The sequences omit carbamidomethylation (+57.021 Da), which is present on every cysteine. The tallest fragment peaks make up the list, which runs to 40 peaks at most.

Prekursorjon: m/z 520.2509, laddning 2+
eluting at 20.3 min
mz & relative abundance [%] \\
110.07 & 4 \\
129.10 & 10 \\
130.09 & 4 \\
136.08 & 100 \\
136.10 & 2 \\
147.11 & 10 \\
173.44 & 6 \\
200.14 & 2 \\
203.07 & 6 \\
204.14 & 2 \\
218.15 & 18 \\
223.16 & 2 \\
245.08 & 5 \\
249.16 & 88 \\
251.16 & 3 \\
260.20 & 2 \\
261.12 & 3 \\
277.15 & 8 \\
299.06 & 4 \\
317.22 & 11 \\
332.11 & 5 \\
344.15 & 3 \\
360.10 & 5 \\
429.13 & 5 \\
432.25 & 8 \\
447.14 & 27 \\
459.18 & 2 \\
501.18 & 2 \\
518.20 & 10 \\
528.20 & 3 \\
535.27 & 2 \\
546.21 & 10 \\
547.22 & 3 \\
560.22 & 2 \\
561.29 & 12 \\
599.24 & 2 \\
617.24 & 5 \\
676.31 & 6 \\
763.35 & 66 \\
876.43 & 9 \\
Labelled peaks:
y1 +K 147.11
y2 +A 218.15
y3 +V 317.22
y4 +D 432.25
y5 +E 561.29
y6 +D 676.31
y7 +S 763.35
y8 +I 876.43
b2 +YI 277.15
y1-18 129.10
y1-17 130.09
y2-18 200.14
a2 249.16
internal-SD 203.07
internal-DE 245.08
internal-SDE 332.11
internal-EDV 344.15
internal-DED 360.10
internal-SDED 447.14
Imm-Y 136.08
Possible sequences:
  YISDEDVAK, 0.99
Calculated mass: 1038.4870 Da
Mass error: +0.3 ppm
Share of listed intensity explained: 84%
Bond coverage: 8 of 8
Species: Fusobacterium nucleatum
Stretches of unproven order: none

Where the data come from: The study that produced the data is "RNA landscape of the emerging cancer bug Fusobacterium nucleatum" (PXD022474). The sample material stems from Fusobacterium nucleatum subsp. nucleatum ATCC 23726. Protease: trypsin. Mass spectrometer Orbitrap Fusion, fragmentation HCD.